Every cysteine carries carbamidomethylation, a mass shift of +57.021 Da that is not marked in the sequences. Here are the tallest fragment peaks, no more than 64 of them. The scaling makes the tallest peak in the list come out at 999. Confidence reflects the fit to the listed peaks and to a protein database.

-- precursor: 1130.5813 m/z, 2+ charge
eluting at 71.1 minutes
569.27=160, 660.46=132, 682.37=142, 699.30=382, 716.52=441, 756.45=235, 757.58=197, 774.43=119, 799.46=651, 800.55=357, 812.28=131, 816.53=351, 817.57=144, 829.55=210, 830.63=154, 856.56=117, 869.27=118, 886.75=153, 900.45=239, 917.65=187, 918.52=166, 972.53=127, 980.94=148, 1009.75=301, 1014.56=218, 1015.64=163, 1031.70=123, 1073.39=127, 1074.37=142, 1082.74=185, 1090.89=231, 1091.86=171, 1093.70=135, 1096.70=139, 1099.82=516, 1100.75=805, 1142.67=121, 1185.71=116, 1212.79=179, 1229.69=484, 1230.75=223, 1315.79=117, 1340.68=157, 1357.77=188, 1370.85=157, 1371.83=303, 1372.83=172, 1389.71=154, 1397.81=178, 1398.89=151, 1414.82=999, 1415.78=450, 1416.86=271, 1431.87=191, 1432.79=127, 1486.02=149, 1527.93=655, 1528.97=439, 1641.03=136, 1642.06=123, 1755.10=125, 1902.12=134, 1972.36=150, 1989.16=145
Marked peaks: 816.53 [y6]; 917.65 [y7]; 1031.70 [y8]; 1431.87 [y12]; 1009.75 [y17²⁺]; 716.52 [b6]; 829.55 [b7]; 1229.69 [b11]; 1989.16 [b17]; 799.46 [y6-NH3]; 1142.67 [y9-NH3]; 1357.77 [y11-NH3]; 1414.82 [y12-NH3]; 1641.03 [y14-NH3]; 1902.12 [y16-NH3]; 699.30 [b6-NH3]; 1212.79 [b11-NH3]; 1315.79 [a12]; 886.75 [b8 or y15²⁺]; 1014.56 [b9 or y8-NH3]; 800.55 [y6-NH3 iso1]; 817.57 [y6 iso1]; 1230.75 [b11 iso1]; 1415.78 [y12-NH3 iso1]; 1432.79 [y12 iso1]; 1642.06 [y14-NH3 iso1]
ID: NQVFNILGQSQNTPQYRPR
P(correct): 0.99
Close rivals: nothing close
PTMs: none | Molecular formula: C98H154N32O30 | Theoretical neutral mass: 2259.1509 Da | Precursor mass error: -1.2 ppm | Neutral mass: 2259.148 Da | Order not shown by the fragments: N1-Q2, V3-I6, G8-Q11, P14-R17, P18-R19

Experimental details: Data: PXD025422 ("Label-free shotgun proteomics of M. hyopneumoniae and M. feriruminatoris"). The study covers Mesomycoplasma hyopneumoniae 232 and Mycoplasma feriruminatoris. Whole-proteome label-free shotgun comparison of a slow-growing mycoplasma (M. hyopneumoniae) and a fast-growing one (M. feriruminatoris) to study proteome features linked to growth rate. Cells of each species were grown in their own medium, lysed with urea or SDS buffer, with two biological replicates per condition and species. Conditions of this sample: strain: 232; material: cells; medium: Hayflick medium without glucose with 0.5% sodium pyruvate; time: 48 h growth. The protein sample was treated with trypsin for digestion. Instrument: LTQ Orbitrap Velos, CID. MS2 resolution: low (0.5 m/z tolerance).